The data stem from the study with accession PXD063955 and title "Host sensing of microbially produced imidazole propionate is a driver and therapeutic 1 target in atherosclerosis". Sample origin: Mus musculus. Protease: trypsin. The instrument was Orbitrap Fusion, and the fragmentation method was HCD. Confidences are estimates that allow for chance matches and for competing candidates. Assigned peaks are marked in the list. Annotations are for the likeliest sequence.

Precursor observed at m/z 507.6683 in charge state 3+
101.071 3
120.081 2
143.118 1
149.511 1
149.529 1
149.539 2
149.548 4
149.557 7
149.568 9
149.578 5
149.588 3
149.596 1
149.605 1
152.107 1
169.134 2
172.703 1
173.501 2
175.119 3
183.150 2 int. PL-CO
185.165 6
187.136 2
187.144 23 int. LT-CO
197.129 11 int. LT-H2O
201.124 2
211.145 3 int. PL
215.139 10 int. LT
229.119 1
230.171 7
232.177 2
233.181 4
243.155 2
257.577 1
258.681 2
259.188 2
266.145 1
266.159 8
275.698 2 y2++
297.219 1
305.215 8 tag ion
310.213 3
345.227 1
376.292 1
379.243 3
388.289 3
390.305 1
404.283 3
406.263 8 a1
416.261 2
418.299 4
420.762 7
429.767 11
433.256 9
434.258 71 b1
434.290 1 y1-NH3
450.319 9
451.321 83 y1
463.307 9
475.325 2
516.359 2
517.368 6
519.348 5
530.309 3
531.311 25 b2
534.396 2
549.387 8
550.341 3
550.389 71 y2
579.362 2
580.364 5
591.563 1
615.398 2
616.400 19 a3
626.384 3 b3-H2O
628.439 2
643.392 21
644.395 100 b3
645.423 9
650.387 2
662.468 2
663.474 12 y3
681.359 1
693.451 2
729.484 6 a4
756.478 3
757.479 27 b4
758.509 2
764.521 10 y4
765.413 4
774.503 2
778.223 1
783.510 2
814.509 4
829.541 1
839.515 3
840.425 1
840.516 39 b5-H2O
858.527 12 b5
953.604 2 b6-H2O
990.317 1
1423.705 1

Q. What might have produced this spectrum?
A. (tmtpro)-EPLLTLVK(tmtpro) (prob. 99%)

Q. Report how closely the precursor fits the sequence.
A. The error is -0.3 ppm, given a calculated m/z of 507.6684.